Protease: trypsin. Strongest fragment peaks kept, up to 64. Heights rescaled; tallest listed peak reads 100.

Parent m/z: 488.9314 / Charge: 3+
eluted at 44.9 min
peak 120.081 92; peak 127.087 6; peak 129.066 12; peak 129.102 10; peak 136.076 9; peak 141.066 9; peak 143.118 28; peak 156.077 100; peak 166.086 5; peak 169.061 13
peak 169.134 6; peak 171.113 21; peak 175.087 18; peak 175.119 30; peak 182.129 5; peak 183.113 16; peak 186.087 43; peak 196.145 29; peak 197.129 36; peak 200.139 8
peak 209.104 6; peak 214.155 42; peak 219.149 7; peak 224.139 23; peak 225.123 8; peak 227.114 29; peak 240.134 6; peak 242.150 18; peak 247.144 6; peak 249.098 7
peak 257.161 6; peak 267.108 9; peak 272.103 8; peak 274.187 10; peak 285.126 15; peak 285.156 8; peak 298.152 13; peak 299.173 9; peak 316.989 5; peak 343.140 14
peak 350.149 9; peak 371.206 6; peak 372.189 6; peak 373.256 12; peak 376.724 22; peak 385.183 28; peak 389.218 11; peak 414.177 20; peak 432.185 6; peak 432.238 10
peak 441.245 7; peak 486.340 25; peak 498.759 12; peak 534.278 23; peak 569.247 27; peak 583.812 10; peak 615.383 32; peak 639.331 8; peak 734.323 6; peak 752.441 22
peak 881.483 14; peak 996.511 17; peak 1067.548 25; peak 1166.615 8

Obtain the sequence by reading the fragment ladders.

Converting the precursor at m/z 488.9314 (3+) to neutral mass gives 1463.772 Da.

From the C-terminus, the y series, with water plus one proton (19.018) as its origin:
y1 175.119: +156.101 = R
y2 274.187: +99.068 = V
y3 373.256: +99.069 = V
y4 486.340: +113.084 = L/I
y5 615.383: +129.043 = E
y6 752.441: +137.058 = H
y7 881.483: +129.042 = E
y8 996.511: +115.028 = D
y9 1067.548: +71.037 = A
y10 1166.615: +99.067 = V
From the last y ion up to MH+: 298.16 = a gap of unknown composition

b series (read from the N-terminus; start 1.007, a proton):
b2 171.113: +170.106 = perhaps A + V, or G + L/I (order unknown)
b3 299.173: +128.060 = Q

These singly charged ions give only part of the sequence: (170.106 Da)QVADEHELVVR. L = Leu or Ile.

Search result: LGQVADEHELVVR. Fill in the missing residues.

- LG: calculated 170.106, observed 170.106
Calculated mass 1463.773 Da; observed 1463.772 Da.

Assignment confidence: 99%
Fragment ions: {"175.119": "y1", "274.187": "y2", "373.256": "y3", "486.340": "y4", "615.383": "y5", "752.441": "y6", "376.724": "y6++", "881.483": "y7", "441.245": "y7++", "996.511": "y8", "498.759": "y8++", "1067.548": "y9", "534.278": "y9++", "1166.615": "y10", "583.812": "y10++", "171.113": "b2", "299.173": "b3", "257.161": "y2-NH3", "432.238": "y7-H2O++", "639.331": "y11-NH3++", "143.118": "a2", "285.156": "internal-GQV"}